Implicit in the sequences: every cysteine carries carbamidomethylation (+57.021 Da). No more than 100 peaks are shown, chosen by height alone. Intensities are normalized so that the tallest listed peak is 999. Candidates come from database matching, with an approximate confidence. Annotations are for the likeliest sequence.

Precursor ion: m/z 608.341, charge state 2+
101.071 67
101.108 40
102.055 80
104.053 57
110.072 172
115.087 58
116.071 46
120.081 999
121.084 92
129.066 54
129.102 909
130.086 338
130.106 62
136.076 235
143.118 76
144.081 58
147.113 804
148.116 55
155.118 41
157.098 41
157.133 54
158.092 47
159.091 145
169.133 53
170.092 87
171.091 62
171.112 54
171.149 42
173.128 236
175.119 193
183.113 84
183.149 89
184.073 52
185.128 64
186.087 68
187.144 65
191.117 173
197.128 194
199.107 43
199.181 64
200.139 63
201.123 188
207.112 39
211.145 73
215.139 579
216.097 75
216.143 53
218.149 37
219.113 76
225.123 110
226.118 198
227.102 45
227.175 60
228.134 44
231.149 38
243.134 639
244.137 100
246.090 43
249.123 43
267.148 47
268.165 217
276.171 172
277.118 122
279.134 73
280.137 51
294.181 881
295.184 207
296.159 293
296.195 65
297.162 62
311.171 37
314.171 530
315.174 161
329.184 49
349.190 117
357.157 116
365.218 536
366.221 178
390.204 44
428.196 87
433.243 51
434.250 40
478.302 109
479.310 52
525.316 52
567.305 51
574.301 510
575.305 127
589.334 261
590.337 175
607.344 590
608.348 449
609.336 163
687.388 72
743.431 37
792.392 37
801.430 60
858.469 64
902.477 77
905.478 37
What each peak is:
101.07: Imm-Q
101.11: Imm-K
104.05: Imm-M
129.10: y1-H2O
130.09: y1-NH3
130.11: y1-H2O 13C
147.11: y1
148.12: y1 13C
173.13: a2
183.11: b2-H2O
200.14: y2-H2O
201.12: b2
218.15: y2
296.20: b3-H2O
349.19: y3
574.30: y5
575.31: y5 13C
687.39: y6
801.43: y7
902.48: y8
Likeliest peptide: LSLTNIPQMAK
Certainty: 0.99
Modifications: none; Molecular formula: C53H94N14O16S; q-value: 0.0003; Taxon: Neurospora crassa; Precursor neutral mass: 1214.667 Da; Order not fixed by the main ion series: L1-S2, P7-Q8

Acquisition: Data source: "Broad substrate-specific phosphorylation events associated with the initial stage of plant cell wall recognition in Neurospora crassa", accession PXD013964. Species sampled: Neurospora crassa. Experimental condition: strain: FGSC 2489; genotype: wild type; medium: Vogel's salts, pre-grown on 2% sucrose; treatment: glucomannodextrins; dose: 2 mM; time: 2 minute. Protease for the digest: trypsin. These spectra were measured on Q Exactive.